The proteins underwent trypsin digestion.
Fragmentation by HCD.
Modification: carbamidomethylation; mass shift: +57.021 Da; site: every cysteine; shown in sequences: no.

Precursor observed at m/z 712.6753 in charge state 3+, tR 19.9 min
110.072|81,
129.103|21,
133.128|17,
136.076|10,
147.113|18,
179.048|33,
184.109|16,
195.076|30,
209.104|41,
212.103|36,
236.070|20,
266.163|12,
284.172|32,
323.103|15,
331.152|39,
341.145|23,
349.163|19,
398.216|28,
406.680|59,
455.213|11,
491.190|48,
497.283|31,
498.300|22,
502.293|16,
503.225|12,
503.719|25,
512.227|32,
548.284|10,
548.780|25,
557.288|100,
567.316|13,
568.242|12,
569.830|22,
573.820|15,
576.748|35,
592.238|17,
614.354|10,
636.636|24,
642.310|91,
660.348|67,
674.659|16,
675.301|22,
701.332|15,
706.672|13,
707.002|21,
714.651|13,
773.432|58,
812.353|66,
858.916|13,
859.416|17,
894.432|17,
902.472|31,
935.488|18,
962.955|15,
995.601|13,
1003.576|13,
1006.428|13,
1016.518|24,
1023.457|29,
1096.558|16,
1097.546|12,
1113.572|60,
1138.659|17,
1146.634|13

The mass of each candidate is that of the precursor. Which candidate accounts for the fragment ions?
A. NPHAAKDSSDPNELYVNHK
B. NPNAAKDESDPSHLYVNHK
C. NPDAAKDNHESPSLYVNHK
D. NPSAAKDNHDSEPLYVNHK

Chosen: A (NPHAAKDSSDPNELYVNHK). Totals of matched b and y ions: 17 for A, 8 for B, 8 for C and 8 for D.

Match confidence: almost certain
Assigned peaks: 110.072 (imm H), 129.103 (y1-H2O), 136.076 (imm Y), 147.113 (y1), 184.109 (a2), 195.076 (b2-NH3), 209.104 (internal-HA), 212.103 (b2), 266.163 (y2-H2O), 284.172 (y2), 331.152 (b3-H2O), 341.145 (internal-PNE), 349.163 (b3), 398.216 (y3), 497.283 (y4), 503.225 (b10-H2O(2+)), 503.719 (b10-NH3(2+)), 512.227 (b10(2+)), 548.284 (y9-H2O(2+)), 548.780 (y9-NH3(2+)), 557.288 (y9(2+)), 642.310 (y17(3+)), 660.348 (y5), 674.659 (y18(3+)), 706.672 (precursor-H2O(3+)), 707.002 (precursor-NH3(3+)), 773.432 (y6), 858.916 (y15(2+)), 859.416 (y15(2+) iso1), 894.432 (y16(2+)), 902.472 (y7), 962.955 (y17(2+)), 1006.428 (b10-NH3), 1016.518 (y8), 1023.457 (b10), 1113.572 (y9)